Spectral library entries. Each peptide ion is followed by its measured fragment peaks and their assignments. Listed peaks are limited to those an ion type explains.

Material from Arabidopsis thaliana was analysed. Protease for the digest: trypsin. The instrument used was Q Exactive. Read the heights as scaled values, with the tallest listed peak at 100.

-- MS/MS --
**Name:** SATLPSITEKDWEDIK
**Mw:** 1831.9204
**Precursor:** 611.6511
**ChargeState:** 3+
373.212,9[b4+] 682.345,14[y11++] 690.354,7[y5+] 721.867,4[y12-H2O++] 730.874,100[y12++] 787.403,10[y13++]
805.374,14[y6+] 933.471,12[y7+] 1062.510,7[y8+] 1163.571,24[y9+] 1276.642,9[y10+] 1363.706,16[y11+]
Match probability: 99%